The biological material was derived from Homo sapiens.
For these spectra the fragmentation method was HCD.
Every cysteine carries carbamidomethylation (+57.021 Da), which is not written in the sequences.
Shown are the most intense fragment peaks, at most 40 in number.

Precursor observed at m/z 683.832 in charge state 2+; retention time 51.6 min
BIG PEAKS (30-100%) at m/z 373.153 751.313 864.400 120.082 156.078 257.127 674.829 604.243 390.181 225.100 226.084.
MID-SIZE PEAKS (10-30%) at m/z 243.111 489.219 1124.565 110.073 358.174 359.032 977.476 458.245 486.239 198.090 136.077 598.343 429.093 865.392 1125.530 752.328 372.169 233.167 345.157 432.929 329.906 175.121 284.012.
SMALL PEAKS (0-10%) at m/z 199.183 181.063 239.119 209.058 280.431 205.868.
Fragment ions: 373.153 is b3-NH3+; 751.313 is y6+; 864.400 is y7+; 120.082 is imm. F; 156.078 is y1+; 257.127 is y2+; 674.829 is precursor-H2O++; 604.243 is y5+; 390.181 is b3+; 225.100 is b2-H2O+; 226.084 is b2-NH3+; 243.111 is b2+; 489.219 is y4+; 1124.565 is y9+; 110.073 is imm. H; 358.174 is y3+; 977.476 is y8+; 486.239 is b4-NH3+; 598.343 is b5-H2O+; 372.169 is b3-H2O+; 239.119 is y2-H2O+
Sequence: QNFLLFDMTTH (0.99)
PTMs: none; Molecular formula: C62H91N15O18S; Explained intensity: 80%; Bonds covered: 9 of 10; Measured neutral mass: 1365.649 Da